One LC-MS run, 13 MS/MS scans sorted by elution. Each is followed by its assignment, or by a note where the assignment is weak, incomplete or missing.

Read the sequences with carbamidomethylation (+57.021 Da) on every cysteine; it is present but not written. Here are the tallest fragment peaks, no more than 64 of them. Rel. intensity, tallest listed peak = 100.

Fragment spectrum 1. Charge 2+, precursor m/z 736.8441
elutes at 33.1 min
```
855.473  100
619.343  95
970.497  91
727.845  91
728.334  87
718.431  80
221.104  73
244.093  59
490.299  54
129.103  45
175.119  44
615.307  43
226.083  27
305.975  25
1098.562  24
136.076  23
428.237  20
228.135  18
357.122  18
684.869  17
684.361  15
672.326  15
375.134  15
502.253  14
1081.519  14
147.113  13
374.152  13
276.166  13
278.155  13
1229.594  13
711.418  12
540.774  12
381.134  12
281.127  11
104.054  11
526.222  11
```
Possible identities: {"ENMQN(deam)HVETLTR": "near certain, 99%"}
Mass error: +0.7 ppm
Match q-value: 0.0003
Peaks accounted for:
```
855.473  100 (y7)
619.343  95 (y5)
970.497  91 (y8)
727.845  91 (precursor-H2O^2+)
728.334  87 (precursor-NH3^2+)
718.431  80 (?)
221.104  73 (?)
244.093  59 (b2)
490.299  54 (y4)
129.103  45 (?)
175.119  44 (y1)
615.307  43 (y10^2+)
226.083  27 (b2-H2O)
305.975  25 (?)
1098.562  24 (y9)
136.076  23 (?)
428.237  20 (y7^2+)
228.135  18 (?)
357.122  18 (b3-H2O)
684.869  17 (?)
684.361  15 (?)
672.326  15 (y11^2+)
375.134  15 (b3)
502.253  14 (?)
1081.519  14 (y9-NH3)
147.113  13 (?)
374.152  13 (int. NMQ)
276.166  13 (y2)
278.155  13 (?)
1229.594  13 (y10)
711.418  12 (?)
540.774  12 (y9-H2O^2+)
381.134  12 (?)
281.127  11 (?)
104.054  11 (immonium M)
526.222  11 (?)
```

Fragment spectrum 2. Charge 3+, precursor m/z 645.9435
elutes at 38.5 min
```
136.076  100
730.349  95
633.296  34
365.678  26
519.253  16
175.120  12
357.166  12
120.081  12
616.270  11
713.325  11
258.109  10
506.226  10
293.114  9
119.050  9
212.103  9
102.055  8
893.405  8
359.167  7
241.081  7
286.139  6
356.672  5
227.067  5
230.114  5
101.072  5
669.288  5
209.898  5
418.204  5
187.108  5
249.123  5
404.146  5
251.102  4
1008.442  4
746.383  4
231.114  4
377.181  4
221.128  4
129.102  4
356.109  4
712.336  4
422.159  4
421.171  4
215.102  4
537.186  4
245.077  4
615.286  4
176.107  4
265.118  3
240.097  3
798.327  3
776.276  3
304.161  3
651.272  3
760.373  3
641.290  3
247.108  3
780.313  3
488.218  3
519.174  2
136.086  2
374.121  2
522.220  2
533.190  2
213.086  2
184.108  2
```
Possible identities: {"FTQEYEEDYPNTNER selected as M+1": "near certain, 99%"}
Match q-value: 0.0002
Peaks accounted for:
```
136.076  100 (immonium Y)
730.349  95 (y6)
633.296  34 (y5)
365.678  26 (y6^2+)
519.253  16 (y4)
175.120  12 (y1)
357.166  12 (y6-NH3^2+)
120.081  12 (immonium F)
616.270  11 (y5-NH3)
713.325  11 (y6-NH3)
258.109  10 (int. QE)
506.226  10 (b4)
293.114  9 (int. EY)
119.050  9 (?)
212.103  9 (int. PN)
102.055  8 (immonium E)
893.405  8 (y7)
359.167  7 (b3-H2O)
241.081  7 (?)
286.139  6 (?)
356.672  5 (y6-H2O^2+)
227.067  5 (int. ED-H2O)
230.114  5 (int. TQ)
101.072  5 (immonium Q)
669.288  5 (b5)
209.898  5 (?)
418.204  5 (y3)
187.108  5 (?)
249.123  5 (b2)
404.146  5 (int. EYE-H2O)
251.102  4 (?)
1008.442  4 (y8)
746.383  4 (?)
231.114  4 (b2-H2O)
377.181  4 (b3)
221.128  4 (a2)
129.102  4 (?)
356.109  4 (int. EED-H2O)
712.336  4 (y6-H2O)
422.159  4 (int. EYE)
421.171  4 (int. QEY)
215.102  4 (?)
537.186  4 (int. YEED)
245.077  4 (int. ED)
615.286  4 (y5-H2O)
176.107  4 (?)
265.118  3 (int. EY-CO)
240.097  3 (int. QE-H2O)
798.327  3 (b6)
776.276  3 (?)
304.161  3 (y2)
651.272  3 (b5-H2O)
760.373  3 (?)
641.290  3 (a5)
247.108  3 (?)
780.313  3 (b6-H2O)
488.218  3 (b4-H2O)
519.174  2 (?)
136.086  2 (?)
374.121  2 (int. EED)
522.220  2 (int. TQEY)
533.190  2 (?)
213.086  2 (?)
184.108  2 (int. PN-CO)
```

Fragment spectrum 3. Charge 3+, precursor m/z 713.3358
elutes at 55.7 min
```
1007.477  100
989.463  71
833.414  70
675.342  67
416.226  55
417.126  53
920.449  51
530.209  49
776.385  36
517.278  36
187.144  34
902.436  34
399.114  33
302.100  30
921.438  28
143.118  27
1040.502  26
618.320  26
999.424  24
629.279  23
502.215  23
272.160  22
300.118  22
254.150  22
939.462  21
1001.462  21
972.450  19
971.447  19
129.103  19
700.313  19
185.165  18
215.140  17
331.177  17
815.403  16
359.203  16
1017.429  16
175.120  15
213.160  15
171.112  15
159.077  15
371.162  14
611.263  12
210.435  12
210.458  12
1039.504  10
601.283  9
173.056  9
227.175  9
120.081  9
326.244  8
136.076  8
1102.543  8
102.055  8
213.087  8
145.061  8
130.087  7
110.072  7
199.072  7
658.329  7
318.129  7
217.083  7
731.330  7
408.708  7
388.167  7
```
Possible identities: {"N(deam)GEDIVASETISSGTGTTGPSR selected as M+1": "very likely, 90%"}
Peaks accounted for:
```
1007.477  100 (y11)
989.463  71 (y11-H2O)
833.414  70 (y9)
675.342  67 (y7)
416.226  55 (y4)
417.126  53 (b4)
920.449  51 (y10)
530.209  49 (b5)
776.385  36 (y8)
517.278  36 (y5)
187.144  34 (int. TI-CO)
902.436  34 (y10-H2O)
399.114  33 (b4-H2O)
302.100  30 (b3)
921.438  28 (?)
143.118  27 (int. VA-CO)
1040.502  26 (?)
618.320  26 (y6)
999.424  24 (b10-H2O)
629.279  23 (b6)
502.215  23 (a5)
272.160  22 (?)
300.118  22 (int. SET-H2O)
254.150  22 (?)
939.462  21 (?)
1001.462  21 (?)
972.450  19 (?)
971.447  19 (?)
129.103  19 (?)
700.313  19 (b7)
185.165  18 (int. IV-CO)
215.140  17 (int. TI)
331.177  17 (?)
815.403  16 (y9-H2O)
359.203  16 (y3)
1017.429  16 (b10)
175.120  15 (y1)
213.160  15 (int. IV)
171.112  15 (int. VA)
159.077  15 (int. AS)
371.162  14 (?)
611.263  12 (b6-H2O)
210.435  12 (?)
210.458  12 (?)
1039.504  10 (?)
601.283  9 (a6)
173.056  9 (b2)
227.175  9 (?)
120.081  9 (?)
326.244  8 (?)
136.076  8 (?)
1102.543  8 (y12-H2O)
102.055  8 (immonium E)
213.087  8 (?)
145.061  8 (a2)
130.087  7 (?)
110.072  7 (?)
199.072  7 (int. SE-H2O)
658.329  7 (?)
318.129  7 (int. SET)
217.083  7 (int. SE)
731.330  7 (?)
408.708  7 (?)
388.167  7 (?)
```

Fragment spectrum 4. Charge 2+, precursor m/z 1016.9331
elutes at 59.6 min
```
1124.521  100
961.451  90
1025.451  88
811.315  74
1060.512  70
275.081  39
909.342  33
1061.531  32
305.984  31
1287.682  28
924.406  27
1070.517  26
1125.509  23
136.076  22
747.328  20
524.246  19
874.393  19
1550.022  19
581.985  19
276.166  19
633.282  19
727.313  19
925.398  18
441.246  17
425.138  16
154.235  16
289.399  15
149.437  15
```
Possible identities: {"NCGGYEN(deam)IVTLNNCM(ox)TR": "likely, 65%", "NCGGYENIVTLNNCM(ox)TR selected as M+1": "long shot, 15%", "N(deam)CGGYENIVTLNNCM(ox)TR": "long shot, 10%"}
The extra dalton could be deamidation or an isotope peak.
Peaks accounted for (top candidate):
```
1124.521  100 (y9)
961.451  90 (y8-CH4SO)
1025.451  88 (y8)
811.315  74 (y6)
1060.512  70 (?)
275.081  39 (b2)
909.342  33 (b8)
1061.531  32 (?)
305.984  31 (?)
1287.682  28 (?)
924.406  27 (y7)
1070.517  26 (?)
1125.509  23 (?)
136.076  22 (immonium Y)
747.328  20 (?)
524.246  19 (?)
874.393  19 (?)
1550.022  19 (?)
581.985  19 (?)
276.166  19 (y2)
633.282  19 (y5-CH4SO)
727.313  19 (?)
925.398  18 (?)
441.246  17 (?)
425.138  16 (?)
154.235  16 (?)
289.399  15 (?)
149.437  15 (?)
```

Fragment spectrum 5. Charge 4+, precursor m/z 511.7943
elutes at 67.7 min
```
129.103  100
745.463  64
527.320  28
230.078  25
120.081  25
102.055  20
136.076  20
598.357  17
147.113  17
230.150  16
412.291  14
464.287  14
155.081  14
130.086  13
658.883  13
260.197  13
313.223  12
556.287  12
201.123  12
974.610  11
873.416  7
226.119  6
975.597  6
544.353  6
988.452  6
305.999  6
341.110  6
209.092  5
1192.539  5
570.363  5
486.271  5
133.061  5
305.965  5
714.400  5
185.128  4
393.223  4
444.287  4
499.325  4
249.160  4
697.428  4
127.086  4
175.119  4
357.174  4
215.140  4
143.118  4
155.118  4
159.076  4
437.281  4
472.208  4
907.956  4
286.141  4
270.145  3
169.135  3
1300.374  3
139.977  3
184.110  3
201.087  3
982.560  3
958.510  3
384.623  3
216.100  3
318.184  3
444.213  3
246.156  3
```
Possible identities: {"KIAVDAENN(deam)LTKPALGFIK selected as M+1": "toss-up, 50%", "KIAVDAEN(deam)NLTKPALGFIK selected as M+1": "toss-up, 40%"}
Peaks accounted for (top candidate):
```
129.103  100 (y1-H2O)
745.463  64 (y7)
527.320  28 (b5)
230.078  25 (?)
120.081  25 (immonium F)
102.055  20 (immonium E)
136.076  20 (?)
598.357  17 (b6)
147.113  17 (y1)
230.150  16 (?)
412.291  14 (b4)
464.287  14 (y4)
155.081  14 (?)
130.086  13 (y1-NH3)
658.883  13 (y12^2+)
260.197  13 (y2)
313.223  12 (b3)
556.287  12 (?)
201.123  12 (?)
974.610  11 (y9)
873.416  7 (?)
226.119  6 (?)
975.597  6 (?)
544.353  6 (y10^2+)
988.452  6 (?)
305.999  6 (?)
341.110  6 (?)
209.092  5 (?)
1192.539  5 (?)
570.363  5 (a6)
486.271  5 (int. PALGF)
133.061  5 (?)
305.965  5 (?)
714.400  5 (y13-H2O^2+)
185.128  4 (?)
393.223  4 (?)
444.287  4 (?)
499.325  4 (a5)
249.160  4 (?)
697.428  4 (?)
127.086  4 (?)
175.119  4 (?)
357.174  4 (?)
215.140  4 (?)
143.118  4 (?)
155.118  4 (?)
159.076  4 (?)
437.281  4 (y8^2+)
472.208  4 (int. ENN(deam)L)
907.956  4 (?)
286.141  4 (int. AVD)
270.145  3 (?)
169.135  3 (?)
1300.374  3 (?)
139.977  3 (?)
184.110  3 (?)
201.087  3 (?)
982.560  3 (?)
958.510  3 (?)
384.623  3 (?)
216.100  3 (?)
318.184  3 (int. LGF)
444.213  3 (int. NN(deam)LT)
246.156  3 (?)
```

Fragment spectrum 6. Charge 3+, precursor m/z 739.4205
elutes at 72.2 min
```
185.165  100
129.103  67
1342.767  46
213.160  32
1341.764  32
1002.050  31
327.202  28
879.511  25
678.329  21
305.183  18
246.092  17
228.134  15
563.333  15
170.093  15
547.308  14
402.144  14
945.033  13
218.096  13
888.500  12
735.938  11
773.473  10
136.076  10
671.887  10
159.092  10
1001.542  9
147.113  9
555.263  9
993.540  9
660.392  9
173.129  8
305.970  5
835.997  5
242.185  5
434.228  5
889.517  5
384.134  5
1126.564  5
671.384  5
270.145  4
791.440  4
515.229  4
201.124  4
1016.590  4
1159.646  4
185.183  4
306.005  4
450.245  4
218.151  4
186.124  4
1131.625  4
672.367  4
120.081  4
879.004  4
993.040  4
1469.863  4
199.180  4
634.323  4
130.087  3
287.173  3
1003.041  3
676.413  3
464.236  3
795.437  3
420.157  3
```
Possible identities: {"VINMSSIKPIDKDLILESAK selected as M+2": "near certain, 99%"}
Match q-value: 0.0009
Peaks accounted for:
```
185.165  100 (a2)
129.103  67 (y1-H2O)
1342.767  46 (y12 13C)
213.160  32 (b2)
1341.764  32 (y12)
1002.050  31 (y18^2+ 13C)
327.202  28 (b3)
879.511  25 (y16^2+ 13C)
678.329  21 (?)
305.183  18 (y3)
246.092  17 (int. NM)
228.134  15 (int. IN)
563.333  15 (?)
170.093  15 (?)
547.308  14 (y5)
402.144  14 (?)
945.033  13 (?)
218.096  13 (int. NM-CO)
888.500  12 (y8)
735.938  11 (?)
773.473  10 (y7)
136.076  10 (?)
671.887  10 (y12^2+ 13C)
159.092  10 (?)
1001.542  9 (y18^2+)
147.113  9 (y1)
555.263  9 (?)
993.540  9 (y18-NH3^2+ 13C)
660.392  9 (y6)
173.129  8 (?)
305.970  5 (?)
835.997  5 (?)
242.185  5 (int. IK)
434.228  5 (y4)
889.517  5 (?)
384.134  5 (?)
1126.564  5 (?)
671.384  5 (y12^2+)
270.145  4 (?)
791.440  4 (?)
515.229  4 (?)
201.124  4 (y2-NH3)
1016.590  4 (y9)
1159.646  4 (?)
185.183  4 (?)
306.005  4 (?)
450.245  4 (?)
218.151  4 (y2)
186.124  4 (?)
1131.625  4 (y10)
672.367  4 (?)
120.081  4 (?)
879.004  4 (y16^2+)
993.040  4 (y18-NH3^2+)
1469.863  4 (y13)
199.180  4 (?)
634.323  4 (?)
130.087  3 (y1-NH3)
287.173  3 (y3-H2O)
1003.041  3 (?)
676.413  3 (?)
464.236  3 (?)
795.437  3 (?)
420.157  3 (int. NMSS)
```

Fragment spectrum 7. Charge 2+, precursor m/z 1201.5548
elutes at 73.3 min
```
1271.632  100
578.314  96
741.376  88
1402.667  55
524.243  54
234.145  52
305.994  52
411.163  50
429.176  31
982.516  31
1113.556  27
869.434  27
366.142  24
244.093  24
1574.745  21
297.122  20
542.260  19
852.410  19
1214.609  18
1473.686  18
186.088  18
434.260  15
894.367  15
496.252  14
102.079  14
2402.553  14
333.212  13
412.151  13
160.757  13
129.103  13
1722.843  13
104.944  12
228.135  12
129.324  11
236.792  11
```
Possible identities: {"ENANIN(deam)GNTAMGTMLQYGSTVSK": "toss-up, 60%", "ENANINGN(deam)TAMGTMLQYGSTVSK": "long shot, 15%", "ENANINGNTAMGTMLQYGSTVSK selected as M+1": "long shot, 15%"}
The extra dalton could be deamidation or an isotope peak.
Peaks accounted for (top candidate):
```
1271.632  100 (y12)
578.314  96 (y6)
741.376  88 (y7)
1402.667  55 (y13)
524.243  54 (b5-H2O)
234.145  52 (y2)
305.994  52 (?)
411.163  50 (b4-H2O)
429.176  31 (b4)
982.516  31 (y9)
1113.556  27 (y10)
869.434  27 (y8)
366.142  24 (?)
244.093  24 (b2)
1574.745  21 (y15)
297.122  20 (b3-H2O)
542.260  19 (b5)
852.410  19 (y8-NH3)
1214.609  18 (y11)
1473.686  18 (y14)
186.088  18 (int. NA)
434.260  15 (y4)
894.367  15 (?)
496.252  14 (?)
102.079  14 (?)
2402.553  14 (?)
333.212  13 (y3)
412.151  13 (b4-NH3)
160.757  13 (?)
129.103  13 (y1-H2O)
1722.843  13 (?)
104.944  12 (?)
228.135  12 (int. NI)
129.324  11 (?)
236.792  11 (?)
```

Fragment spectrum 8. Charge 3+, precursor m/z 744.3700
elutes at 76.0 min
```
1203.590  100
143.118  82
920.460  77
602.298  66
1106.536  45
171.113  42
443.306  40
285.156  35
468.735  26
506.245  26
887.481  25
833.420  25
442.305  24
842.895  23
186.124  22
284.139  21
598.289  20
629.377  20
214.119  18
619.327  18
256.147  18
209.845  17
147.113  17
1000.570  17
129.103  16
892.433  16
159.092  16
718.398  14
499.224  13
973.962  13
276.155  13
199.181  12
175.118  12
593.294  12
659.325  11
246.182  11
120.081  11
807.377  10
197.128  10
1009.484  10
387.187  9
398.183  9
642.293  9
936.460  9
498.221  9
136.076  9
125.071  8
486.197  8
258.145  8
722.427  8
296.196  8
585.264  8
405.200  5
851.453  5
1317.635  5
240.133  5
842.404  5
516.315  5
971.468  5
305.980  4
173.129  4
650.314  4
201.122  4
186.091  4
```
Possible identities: {"NVAYVAGGGFFPN(deam)GGRENTFR": "toss-up, 50%", "something unlisted": "toss-up, 50%"}
Peaks accounted for:
```
1203.590  100 (?)
143.118  82 (?)
920.460  77 (?)
602.298  66 (?)
1106.536  45 (?)
171.113  42 (?)
443.306  40 (?)
285.156  35 (b3)
468.735  26 (y8^2+)
506.245  26 (?)
887.481  25 (?)
833.420  25 (?)
442.305  24 (?)
842.895  23 (y16^2+)
186.124  22 (a2)
284.139  21 (?)
598.289  20 (?)
629.377  20 (?)
214.119  18 (b2)
619.327  18 (?)
256.147  18 (?)
209.845  17 (?)
147.113  17 (?)
1000.570  17 (?)
129.103  16 (?)
892.433  16 (y17^2+)
159.092  16 (?)
718.398  14 (?)
499.224  13 (?)
973.962  13 (y18^2+)
276.155  13 (?)
199.181  12 (?)
175.118  12 (y1)
593.294  12 (?)
659.325  11 (?)
246.182  11 (?)
120.081  11 (immonium F)
807.377  10 (y15^2+)
197.128  10 (?)
1009.484  10 (y19^2+)
387.187  9 (?)
398.183  9 (?)
642.293  9 (?)
936.460  9 (b10)
498.221  9 (?)
136.076  9 (immonium Y)
125.071  8 (?)
486.197  8 (?)
258.145  8 (?)
722.427  8 (?)
296.196  8 (?)
585.264  8 (?)
405.200  5 (?)
851.453  5 (?)
1317.635  5 (?)
240.133  5 (?)
842.404  5 (?)
516.315  5 (?)
971.468  5 (?)
305.980  4 (?)
173.129  4 (?)
650.314  4 (?)
201.122  4 (?)
186.091  4 (?)
```

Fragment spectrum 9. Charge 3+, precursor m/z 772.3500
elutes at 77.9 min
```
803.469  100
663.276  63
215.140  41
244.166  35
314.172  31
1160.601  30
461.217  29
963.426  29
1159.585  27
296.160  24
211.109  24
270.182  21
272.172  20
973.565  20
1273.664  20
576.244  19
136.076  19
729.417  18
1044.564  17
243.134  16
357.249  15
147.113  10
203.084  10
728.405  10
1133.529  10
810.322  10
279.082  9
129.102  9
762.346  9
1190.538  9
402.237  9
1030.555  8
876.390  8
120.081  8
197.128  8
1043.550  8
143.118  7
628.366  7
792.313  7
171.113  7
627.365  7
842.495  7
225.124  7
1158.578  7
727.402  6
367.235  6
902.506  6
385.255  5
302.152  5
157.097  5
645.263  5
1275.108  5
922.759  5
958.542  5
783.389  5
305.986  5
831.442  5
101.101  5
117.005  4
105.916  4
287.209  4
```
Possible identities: {"MM(ox)TEMGLLTTGGLSNVSN(deam)GCPK": "toss-up, 55%", "M(ox)MTEMGLLTTGGLSNVSN(deam)GCPK": "long shot, 35%", "MMTEM(ox)GLLTTGGLSNVSN(deam)GCPK": "long shot, 5%"}
Positional isomers that this scan does not fully resolve.
Peaks accounted for (top candidate):
```
803.469  100 (?)
663.276  63 (y6)
215.140  41 (?)
244.166  35 (y2)
314.172  31 (?)
1160.601  30 (?)
461.217  29 (y4)
963.426  29 (y9)
1159.585  27 (?)
296.160  24 (?)
211.109  24 (?)
270.182  21 (?)
272.172  20 (?)
973.565  20 (?)
1273.664  20 (?)
576.244  19 (y5)
136.076  19 (?)
729.417  18 (?)
1044.564  17 (?)
243.134  16 (?)
357.249  15 (?)
147.113  10 (y1)
203.084  10 (?)
728.405  10 (?)
1133.529  10 (y11)
810.322  10 (b7)
279.082  9 (b2)
129.102  9 (y1-H2O)
762.346  9 (y7)
1190.538  9 (y12)
402.237  9 (?)
1030.555  8 (?)
876.390  8 (y8)
120.081  8 (?)
197.128  8 (?)
1043.550  8 (?)
143.118  7 (?)
628.366  7 (?)
792.313  7 (b7-H2O)
171.113  7 (?)
627.365  7 (?)
842.495  7 (?)
225.124  7 (?)
1158.578  7 (?)
727.402  6 (?)
367.235  6 (?)
902.506  6 (?)
385.255  5 (?)
302.152  5 (int. MGL)
157.097  5 (?)
645.263  5 (y6-H2O)
1275.108  5 (?)
922.759  5 (?)
958.542  5 (?)
783.389  5 (?)
305.986  5 (?)
831.442  5 (?)
101.101  5 (?)
117.005  4 (?)
105.916  4 (?)
287.209  4 (?)
```

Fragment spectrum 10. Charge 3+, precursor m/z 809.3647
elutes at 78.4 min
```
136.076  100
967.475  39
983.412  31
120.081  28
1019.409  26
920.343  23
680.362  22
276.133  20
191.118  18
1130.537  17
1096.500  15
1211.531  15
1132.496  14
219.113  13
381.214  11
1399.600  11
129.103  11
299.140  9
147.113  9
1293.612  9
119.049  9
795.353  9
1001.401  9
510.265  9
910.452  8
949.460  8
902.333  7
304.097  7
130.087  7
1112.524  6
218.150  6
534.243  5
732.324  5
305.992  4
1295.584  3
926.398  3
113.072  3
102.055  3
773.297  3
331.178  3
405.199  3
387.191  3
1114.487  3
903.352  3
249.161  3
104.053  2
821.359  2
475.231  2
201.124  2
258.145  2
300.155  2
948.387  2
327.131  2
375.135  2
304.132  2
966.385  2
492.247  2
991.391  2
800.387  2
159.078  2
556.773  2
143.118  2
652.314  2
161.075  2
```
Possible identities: {"ADGTQCGTEVLYYGTEGLEYAK selected as M+1": "near certain, 99%"}
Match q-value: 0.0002
Peaks accounted for:
```
136.076  100 (immonium Y)
967.475  39 (y9)
983.412  31 (?)
120.081  28 (?)
1019.409  26 (b10)
920.343  23 (b9)
680.362  22 (y6)
276.133  20 (?)
191.118  18 (?)
1130.537  17 (y10)
1096.500  15 (?)
1211.531  15 (?)
1132.496  14 (b11)
219.113  13 (?)
381.214  11 (y3)
1399.600  11 (?)
129.103  11 (y1-H2O)
299.140  9 (?)
147.113  9 (y1)
1293.612  9 (y11)
119.049  9 (?)
795.353  9 (?)
1001.401  9 (b10-H2O)
510.265  9 (?)
910.452  8 (y8)
949.460  8 (y9-H2O)
902.333  7 (b9-H2O)
304.097  7 (?)
130.087  7 (y1-NH3)
1112.524  6 (y10-H2O)
218.150  6 (y2)
534.243  5 (?)
732.324  5 (?)
305.992  4 (?)
1295.584  3 (?)
926.398  3 (?)
113.072  3 (?)
102.055  3 (immonium E)
773.297  3 (b8-H2O)
331.178  3 (?)
405.199  3 (?)
387.191  3 (int. GTEV)
1114.487  3 (b11-H2O)
903.352  3 (?)
249.161  3 (?)
104.053  2 (?)
821.359  2 (?)
475.231  2 (y9-H2O^2+)
201.124  2 (y2-NH3)
258.145  2 (?)
300.155  2 (int. EGL)
948.387  2 (?)
327.131  2 (b4-H2O)
375.135  2 (?)
304.132  2 (?)
966.385  2 (?)
492.247  2 (y4-H2O)
991.391  2 (?)
800.387  2 (?)
159.078  2 (a2)
556.773  2 (y10-H2O^2+)
143.118  2 (?)
652.314  2 (?)
161.075  2 (?)
```

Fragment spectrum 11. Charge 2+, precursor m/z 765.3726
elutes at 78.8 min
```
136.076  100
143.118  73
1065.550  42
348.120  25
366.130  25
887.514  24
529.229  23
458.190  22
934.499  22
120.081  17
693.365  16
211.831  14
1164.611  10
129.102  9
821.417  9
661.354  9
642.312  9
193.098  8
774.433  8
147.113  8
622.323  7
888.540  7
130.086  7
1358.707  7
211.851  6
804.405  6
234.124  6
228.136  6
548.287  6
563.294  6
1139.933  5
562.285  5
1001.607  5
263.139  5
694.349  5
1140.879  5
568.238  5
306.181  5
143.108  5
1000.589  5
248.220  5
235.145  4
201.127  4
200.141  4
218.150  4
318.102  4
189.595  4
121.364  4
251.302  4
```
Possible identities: {"N(deam)SYVMIQASMSAVK": "very likely, 90%"}
Mass error: +2.7 ppm
Peaks accounted for:
```
136.076  100 (immonium Y)
143.118  73 (?)
1065.550  42 (y10)
348.120  25 (b3-H2O)
366.130  25 (b3)
887.514  24 (?)
529.229  23 (?)
458.190  22 (?)
934.499  22 (y9)
120.081  17 (?)
693.365  16 (y7)
211.831  14 (?)
1164.611  10 (y11)
129.102  9 (y1-H2O)
821.417  9 (y8)
661.354  9 (?)
642.312  9 (?)
193.098  8 (?)
774.433  8 (?)
147.113  8 (y1)
622.323  7 (y6)
888.540  7 (?)
130.086  7 (y1-NH3)
1358.707  7 (?)
211.851  6 (?)
804.405  6 (y8-NH3)
234.124  6 (?)
228.136  6 (?)
548.287  6 (?)
563.294  6 (?)
1139.933  5 (?)
562.285  5 (?)
1001.607  5 (?)
263.139  5 (int. YV)
694.349  5 (?)
1140.879  5 (?)
568.238  5 (?)
306.181  5 (?)
143.108  5 (?)
1000.589  5 (?)
248.220  5 (?)
235.145  4 (int. YV-CO)
201.127  4 (?)
200.141  4 (?)
218.150  4 (?)
318.102  4 (?)
189.595  4 (?)
121.364  4 (?)
251.302  4 (?)
```

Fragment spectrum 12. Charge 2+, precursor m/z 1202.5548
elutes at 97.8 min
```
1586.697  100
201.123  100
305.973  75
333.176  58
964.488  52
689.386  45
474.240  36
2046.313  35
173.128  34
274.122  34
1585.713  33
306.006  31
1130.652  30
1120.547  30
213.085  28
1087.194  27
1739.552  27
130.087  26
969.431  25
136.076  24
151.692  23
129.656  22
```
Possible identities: {"TVICVMNPDFMMGSMGSIVGEK selected as M+1": "very likely, 90%"}
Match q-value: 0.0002
Peaks accounted for:
```
1586.697  100 (?)
201.123  100 (b2)
305.973  75 (?)
333.176  58 (y3)
964.488  52 (y10)
689.386  45 (y7)
474.240  36 (b4)
2046.313  35 (?)
173.128  34 (a2)
274.122  34 (int. IC)
1585.713  33 (y15)
306.006  31 (?)
1130.652  30 (?)
1120.547  30 (?)
213.085  28 (?)
1087.194  27 (?)
1739.552  27 (?)
130.087  26 (y1-NH3)
969.431  25 (?)
136.076  24 (?)
151.692  23 (?)
129.656  22 (?)
```

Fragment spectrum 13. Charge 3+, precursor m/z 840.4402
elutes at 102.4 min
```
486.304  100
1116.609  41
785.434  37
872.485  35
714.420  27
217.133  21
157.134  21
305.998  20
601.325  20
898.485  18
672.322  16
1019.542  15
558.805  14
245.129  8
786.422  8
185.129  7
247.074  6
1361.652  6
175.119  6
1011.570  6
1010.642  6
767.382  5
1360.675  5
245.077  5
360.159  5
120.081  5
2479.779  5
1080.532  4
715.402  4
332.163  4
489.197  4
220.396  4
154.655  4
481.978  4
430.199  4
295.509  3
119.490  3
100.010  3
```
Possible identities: {"AIATDAEIILM(ox)DEPFSALDPITR selected as M+1": "very likely, 90%"}
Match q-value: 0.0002
Peaks accounted for:
```
486.304  100 (y4)
1116.609  41 (y10)
785.434  37 (?)
872.485  35 (y8)
714.420  27 (y6)
217.133  21 (int. PF-CO)
157.134  21 (a2)
305.998  20 (?)
601.325  20 (y5)
898.485  18 (b9)
672.322  16 (b7)
1019.542  15 (y9)
558.805  14 (y10^2+)
245.129  8 (int. PF)
786.422  8 (?)
185.129  7 (b2)
247.074  6 (?)
1361.652  6 (?)
175.119  6 (y1)
1011.570  6 (b10)
1010.642  6 (?)
767.382  5 (b8-H2O)
1360.675  5 (y12)
245.077  5 (int. DE)
360.159  5 (?)
120.081  5 (immonium F)
2479.779  5 (?)
1080.532  4 (?)
715.402  4 (?)
332.163  4 (int. PFS)
489.197  4 (int. DEPF)
220.396  4 (?)
154.655  4 (?)
481.978  4 (?)
430.199  4 (?)
295.509  3 (?)
119.490  3 (?)
100.010  3 (?)
```

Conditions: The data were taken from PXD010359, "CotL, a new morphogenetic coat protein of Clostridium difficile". The sample was obtained from Clostridioides difficile 630. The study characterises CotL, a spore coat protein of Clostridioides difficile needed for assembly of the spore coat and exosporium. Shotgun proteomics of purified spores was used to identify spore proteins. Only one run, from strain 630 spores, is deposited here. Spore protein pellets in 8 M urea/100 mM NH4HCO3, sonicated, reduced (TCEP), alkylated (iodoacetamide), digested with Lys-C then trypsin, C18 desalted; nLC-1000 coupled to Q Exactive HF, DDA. Sample details: strain: 630; material: spores; extract: total spore proteins, urea 8 M. enzyme=trypsin. Peptides were fragmented with HCD and the spectra were recorded on Q Exactive HF.